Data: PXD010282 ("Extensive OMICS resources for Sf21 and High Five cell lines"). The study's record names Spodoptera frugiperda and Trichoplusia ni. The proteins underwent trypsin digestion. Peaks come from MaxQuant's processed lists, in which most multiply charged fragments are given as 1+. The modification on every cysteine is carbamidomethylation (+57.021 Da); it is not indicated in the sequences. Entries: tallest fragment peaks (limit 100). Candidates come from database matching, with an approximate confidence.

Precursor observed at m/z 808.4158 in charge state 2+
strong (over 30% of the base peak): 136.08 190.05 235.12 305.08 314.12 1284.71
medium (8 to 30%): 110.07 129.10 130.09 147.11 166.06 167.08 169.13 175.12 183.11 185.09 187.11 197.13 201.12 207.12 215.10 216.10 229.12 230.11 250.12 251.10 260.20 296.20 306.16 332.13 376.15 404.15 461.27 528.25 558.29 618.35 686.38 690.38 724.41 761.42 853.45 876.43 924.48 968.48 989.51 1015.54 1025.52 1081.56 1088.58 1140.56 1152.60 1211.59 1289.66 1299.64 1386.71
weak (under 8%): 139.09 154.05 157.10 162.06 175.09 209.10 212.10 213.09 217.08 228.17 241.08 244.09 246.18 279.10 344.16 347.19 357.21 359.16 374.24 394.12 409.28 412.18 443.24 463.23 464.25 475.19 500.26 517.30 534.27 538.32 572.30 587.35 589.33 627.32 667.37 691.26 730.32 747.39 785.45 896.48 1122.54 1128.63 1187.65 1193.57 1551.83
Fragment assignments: 147.11 is y1, 260.20 is y2, 517.30 is y4, 618.35 is y5, 747.39 is y6, 876.43 is y7, 989.51 is y8, 1088.58 is y9, 1187.65 is y10, 1284.71 is y11, 185.09 is b2, 332.13 is b3, 528.25 is b5, 627.32 is b6, 129.10 is y1-H2O, 130.09 is y1-NH3, 167.08 is b2-H2O, 314.12 is b3-H2O, 464.25 is b5-CH4SO, 157.10 is a2
What it could be:
* PSM[Oxidation]PVVIEETQELK (0.99)
Calculated monoisotopic mass: 1614.8175 Da | Error: -0.3 ppm | Bond coverage: 11 of 13